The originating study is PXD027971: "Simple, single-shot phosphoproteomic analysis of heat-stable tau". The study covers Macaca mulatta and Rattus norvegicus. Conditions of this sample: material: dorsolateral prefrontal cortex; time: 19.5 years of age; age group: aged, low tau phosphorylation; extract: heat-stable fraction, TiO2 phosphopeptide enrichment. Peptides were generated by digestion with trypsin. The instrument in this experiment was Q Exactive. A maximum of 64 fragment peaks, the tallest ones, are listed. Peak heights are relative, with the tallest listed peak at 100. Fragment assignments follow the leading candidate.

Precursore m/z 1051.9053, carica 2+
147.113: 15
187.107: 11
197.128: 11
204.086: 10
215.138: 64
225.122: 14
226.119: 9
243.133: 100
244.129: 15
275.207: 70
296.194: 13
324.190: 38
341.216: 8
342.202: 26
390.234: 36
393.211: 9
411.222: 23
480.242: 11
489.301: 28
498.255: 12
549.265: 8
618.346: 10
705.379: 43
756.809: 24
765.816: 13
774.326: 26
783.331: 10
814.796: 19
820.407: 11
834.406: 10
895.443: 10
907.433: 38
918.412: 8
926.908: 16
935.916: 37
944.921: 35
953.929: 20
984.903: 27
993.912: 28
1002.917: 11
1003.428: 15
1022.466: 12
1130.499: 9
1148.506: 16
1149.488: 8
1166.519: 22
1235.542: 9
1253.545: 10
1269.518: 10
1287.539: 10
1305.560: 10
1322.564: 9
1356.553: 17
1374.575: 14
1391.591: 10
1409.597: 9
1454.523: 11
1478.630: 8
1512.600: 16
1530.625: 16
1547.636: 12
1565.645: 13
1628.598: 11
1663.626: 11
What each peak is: b2 at 243.133, y2 at 275.207, a2 at 215.138, y6 at 705.379, y8 at 907.433, b3-18 at 324.190, y3 at 390.234, y4 at 489.301, b3 at 342.202, b4-98 at 411.222, y11 at 1166.519, y11-18 at 1148.506, y1 at 147.113, int DK at 244.129, b2-18 at 225.122, b5-98 at 498.255, y9 at 1022.466, y16-98 at 1663.626, parent-98^2 at 1002.917, y7 at 820.407, y12 at 1253.545, y5 at 618.346, y14-98 at 1409.597, y12-18 at 1235.542, y13-98 at 1322.564, y11-17 at 1149.488
Candidate peptides: {"ELVS[Phospho]SSS[Phospho]SGSDSDSEVDKK": "unlikely, 35%", "ELVSS[Phospho]SS[Phospho]SGSDSDSEVDKK": "unlikely, 25%", "ELVS[Phospho]SS[Phospho]SSGSDSDSEVDKK": "unlikely, 10%", "ELVSS[Phospho]S[Phospho]SSGSDSDSEVDKK": "unlikely, 10%"}
Positional isomers that this scan does not fully resolve.
Neutral mass: 2101.796 Da